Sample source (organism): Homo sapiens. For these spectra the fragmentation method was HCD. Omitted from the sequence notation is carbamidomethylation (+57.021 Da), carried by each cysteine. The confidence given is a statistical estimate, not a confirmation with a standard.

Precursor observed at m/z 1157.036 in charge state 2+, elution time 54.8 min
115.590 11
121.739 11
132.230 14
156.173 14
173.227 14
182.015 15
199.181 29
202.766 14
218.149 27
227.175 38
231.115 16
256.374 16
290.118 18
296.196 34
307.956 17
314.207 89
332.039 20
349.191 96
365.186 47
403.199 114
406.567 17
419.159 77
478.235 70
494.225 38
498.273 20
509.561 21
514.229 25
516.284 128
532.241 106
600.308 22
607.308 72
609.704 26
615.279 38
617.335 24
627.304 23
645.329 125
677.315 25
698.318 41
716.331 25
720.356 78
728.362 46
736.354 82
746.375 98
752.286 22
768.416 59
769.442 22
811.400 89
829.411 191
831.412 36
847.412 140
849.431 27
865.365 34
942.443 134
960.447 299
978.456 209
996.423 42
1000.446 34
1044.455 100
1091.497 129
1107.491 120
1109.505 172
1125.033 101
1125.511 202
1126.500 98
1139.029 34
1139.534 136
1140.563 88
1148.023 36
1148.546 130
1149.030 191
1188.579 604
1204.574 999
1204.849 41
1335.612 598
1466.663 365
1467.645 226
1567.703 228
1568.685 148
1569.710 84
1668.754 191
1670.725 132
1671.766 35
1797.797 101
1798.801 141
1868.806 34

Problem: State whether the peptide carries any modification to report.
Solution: Yes, specifically oxidation on M18.

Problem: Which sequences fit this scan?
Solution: IISMAETTMMPEEIELEM(ox)AK
How sure: 99%

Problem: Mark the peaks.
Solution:
- a2, 199.181
- y2, 218.149
- b2, 227.175
- SMA internal, 290.118
- b3-H2O, 296.196
- b3, 314.207
- y3, 365.186
- ISMA internal, 403.199
- SMAE internal, 419.159
- y4, 494.225
- b5-H2O, 498.273
- b5, 516.284
- y5, 607.308
- a6, 617.335
- b6, 645.329
- b7-H2O, 728.362
- y6, 736.354
- b7, 746.375
- b8-H2O, 829.411
- y7-H2O, 831.412
- b8, 847.412
- y7, 849.431
- b9-H2O, 960.447
- b9, 978.456
- y17++, 1000.446
- b10-H2O, 1091.497
- b10, 1109.505
- precursor-CH4SO++, 1125.033
- precursor-H2O++, 1148.023
- precursor-NH3++, 1148.546
- y10, 1204.574
- b12, 1335.612
- y12, 1466.663
- y13, 1567.703
- y14, 1668.754
- y15, 1797.797
- y15 isotope, 1798.801
- y16, 1868.806

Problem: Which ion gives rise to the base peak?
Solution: m/z 1204.574 is identified as y10, representing the last 10 residues (PEEIELEMAK), charge 1+.